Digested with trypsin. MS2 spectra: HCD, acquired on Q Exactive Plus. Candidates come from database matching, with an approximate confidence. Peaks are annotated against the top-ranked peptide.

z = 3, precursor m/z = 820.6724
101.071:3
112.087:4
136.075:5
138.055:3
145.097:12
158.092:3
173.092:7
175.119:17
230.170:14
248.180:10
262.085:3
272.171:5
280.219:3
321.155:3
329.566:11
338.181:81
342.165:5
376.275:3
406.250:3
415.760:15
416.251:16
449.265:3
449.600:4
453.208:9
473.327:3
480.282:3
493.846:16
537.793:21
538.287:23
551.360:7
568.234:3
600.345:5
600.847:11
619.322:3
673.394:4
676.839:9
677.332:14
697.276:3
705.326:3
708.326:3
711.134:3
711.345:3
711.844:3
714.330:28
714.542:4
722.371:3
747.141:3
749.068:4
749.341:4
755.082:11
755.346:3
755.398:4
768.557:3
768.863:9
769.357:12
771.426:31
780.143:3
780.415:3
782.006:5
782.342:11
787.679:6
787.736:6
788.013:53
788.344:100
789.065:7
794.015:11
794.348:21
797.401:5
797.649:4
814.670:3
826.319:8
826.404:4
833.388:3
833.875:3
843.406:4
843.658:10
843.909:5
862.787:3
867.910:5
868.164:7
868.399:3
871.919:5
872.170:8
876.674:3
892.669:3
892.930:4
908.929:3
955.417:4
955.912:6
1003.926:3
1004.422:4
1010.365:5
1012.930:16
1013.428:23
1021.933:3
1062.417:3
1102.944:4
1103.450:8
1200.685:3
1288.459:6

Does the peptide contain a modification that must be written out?
Yes. On the peptide: a TMT 6/10/11-plex tag on the N-terminus, a TMT 6/10/11-plex tag on K1 and phosphorylation on S8.

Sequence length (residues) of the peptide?
A total of 15 residues.

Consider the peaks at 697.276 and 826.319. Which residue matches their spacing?
The separation is 129.043, consistent with glutamate (E) at residue mass 129.043.

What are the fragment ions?
101.071 is imm. Q; 112.087 is imm. R-NH3; 136.075 is imm. Y; 158.092 is y1-NH3; 175.119 is y1; 230.170 is tag ion; 321.155 is y2-NH3; 338.181 is y2; 415.760 is b3²⁺; 453.208 is y3; 480.282 is b4²⁺; 537.793 is b5²⁺; 568.234 is y4; 619.322 is b6²⁺; 676.839 is b7²⁺; 697.276 is y5; 711.345 is b8-H3PO4²⁺; 711.844 is b8-H3PO4²⁺+i; 768.863 is b9-H3PO4²⁺; 788.013 is precursor-H3PO4³⁺; 788.344 is precursor-H3PO4³⁺+i; 814.670 is precursor-H2O³⁺; 826.319 is y6; 833.388 is b10-H3PO4²⁺; 955.417 is b12-H3PO4²⁺; 955.912 is b12-H3PO4²⁺+i; 1010.365 is y8-H3PO4; 1012.930 is b13-H3PO4²⁺; 1013.428 is b13-H3PO4²⁺+i; 1288.459 is y10-H3PO4

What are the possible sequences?
[+229.1629]-K[+229.1629]QDEDYDS[+79.9663]DEEDDYR
P(correct): 0.99

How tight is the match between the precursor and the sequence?
Theoretical m/z = 820.6758, thus error = -4.1 ppm.